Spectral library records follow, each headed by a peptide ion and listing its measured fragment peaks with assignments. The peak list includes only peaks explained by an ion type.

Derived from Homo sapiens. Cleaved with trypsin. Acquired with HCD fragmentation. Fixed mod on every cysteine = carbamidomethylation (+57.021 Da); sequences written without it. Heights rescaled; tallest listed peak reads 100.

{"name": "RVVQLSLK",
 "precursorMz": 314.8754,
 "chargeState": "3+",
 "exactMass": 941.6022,
 "msms": [[112.087, 7, "immonium R-NH3"], [129.103, 30, "y1-H2O"], [129.112, 3, "a1"], [130.087, 38, "y1-NH3"], [147.113, 49, "y1"], [173.129, 24, "internal LS-CO"], [183.113, 1, "internal LS-H2O"], [201.124, 8, "internal LS"], [228.183, 86, "a2"], [239.151, 9, "b2-NH3"], [242.153, 2, "internal QL"], [242.186, 2, "y2-H2O"], [256.178, 100, "b2"], [260.198, 19, "y2"], [327.252, 49, "a3"], [337.235, 3, "b3-H2O"], [347.231, 41, "y3"], [355.247, 74, "b3"], [442.305, 7, "y4-H2O"], [455.311, 17, "a4"], [460.315, 20, "y4"], [466.281, 4, "b4-NH3"], [483.306, 40, "b4"], [571.348, 25, "y5-NH3"]]}
Match probability: 0.99

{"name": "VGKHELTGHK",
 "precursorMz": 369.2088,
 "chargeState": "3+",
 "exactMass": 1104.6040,
 "msms": [[84.045, 15, "immonium E-H2O"], [84.081, 95, "immonium K-NH3"], [86.097, 33, "immonium L/I"], [101.108, 6, "immonium K"], [102.056, 20, "immonium E"], [110.072, 63, "immonium H"], [129.102, 100, "a2"], [130.087, 29, "y1-NH3"], [147.113, 39, "y1"], [157.097, 5, "b2"], [186.124, 18, "internal GK"], [195.087, 5, "internal GH"], [215.138, 2, "internal LT"], [249.097, 7, "internal HE-H2O"], [266.161, 8, "y2-H2O"], [267.108, 10, "internal HE"], [284.172, 7, "y2"], [296.135, 6, "internal TGH"], [323.182, 7, "y3-H2O"], [341.193, 7, "y3"], [404.241, 6, "b4-H2O"], [411.216, 6, "y7²⁺"], [424.230, 7, "y4-H2O"], [442.241, 18, "y4"], [452.224, 6, "internal GKHE"], [503.776, 7, "y9²⁺"], [537.315, 5, "y5-H2O"], [551.294, 7, "b5"], [555.326, 10, "y5"], [666.362, 11, "y6-H2O"], [684.367, 13, "y6"], [821.428, 9, "y7"]]}
Match probability: 0.99

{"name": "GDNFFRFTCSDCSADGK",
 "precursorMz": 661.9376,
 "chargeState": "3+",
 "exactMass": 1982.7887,
 "msms": [[147.113, 34, "y1"], [173.056, 24, "b2"], [186.124, 12, "y2-H2O"], [204.134, 90, "y2"], [287.099, 29, "b3"], [319.162, 36, "y3"], [390.198, 26, "y4"], [434.135, 11, "internal DCSA"], [477.230, 46, "y5"], [637.262, 75, "y6"], [702.285, 36, "y12²⁺"], [720.317, 12, "b6-NH3"], [737.338, 20, "b6"], [752.287, 44, "y7"], [767.301, 18, "y13-NH3²⁺"], [775.823, 100, "y13²⁺"], [839.316, 98, "y8"], [849.355, 55, "y14²⁺"], [906.372, 28, "y15²⁺"], [968.428, 15, "b8-NH3"], [985.451, 18, "b8"], [999.345, 49, "y9"], [1100.399, 13, "y10"]]}
Match probability: 0.99

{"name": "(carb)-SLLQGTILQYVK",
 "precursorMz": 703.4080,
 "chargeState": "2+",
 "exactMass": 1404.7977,
 "msms": [[101.071, 8, "immonium Q"], [129.102, 22, "y1-H2O"], [130.086, 15, "y1-NH3"], [131.045, 4, "b1"], [136.076, 15, "immonium Y"], [147.112, 28, "y1"], [215.139, 4, "internal TI"], [226.119, 100, "b2-H2O"], [242.150, 22, "internal LQ"], [244.129, 70, "b2"], [329.216, 14, "a3"], [357.213, 39, "b3"], [391.200, 4, "internal QYV"], [405.215, 5, "internal LQY"], [409.245, 25, "y3"], [516.300, 8, "y9-H2O²⁺"], [519.291, 7, "y4-H2O"], [537.301, 18, "y4"], [625.330, 13, "b6-H2O"], [650.387, 33, "y5"], [763.470, 9, "y6"], [864.510, 19, "y7"], [903.521, 5, "y8-H2O"], [921.540, 94, "y8"], [1031.589, 15, "y9-H2O"], [1032.573, 50, "y9-NH3"], [1049.607, 42, "y9"]]}
Match probability: 0.99

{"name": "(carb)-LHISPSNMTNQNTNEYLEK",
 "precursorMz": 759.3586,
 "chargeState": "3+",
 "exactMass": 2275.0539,
 "msms": [[216.098, 9, "internal TN"], [251.150, 18, "internal HI"], [258.145, 21, "y2-H2O"], [276.156, 20, "y2"], [294.156, 57, "b2"], [389.239, 24, "y3"], [407.240, 42, "b3"], [494.273, 60, "b4"], [552.308, 27, "y4"], [660.346, 12, "b6-H2O"], [678.362, 9, "b6"], [681.345, 13, "y5"], [774.394, 20, "b7-H2O"], [775.384, 10, "b7-NH3"], [792.400, 100, "b7"], [795.389, 22, "y6"], [896.437, 40, "y7"], [923.446, 34, "b8"], [993.456, 18, "y8-NH3"], [1006.482, 19, "b9-H2O"], [1010.480, 50, "y8"], [1024.497, 8, "b9"], [1121.512, 29, "b10-NH3"], [1138.537, 25, "b10"], [1235.568, 18, "y10-NH3"], [1252.586, 35, "y10"], [1336.604, 12, "y11-NH3"], [1353.624, 11, "y11"]]}
Match probability: 0.99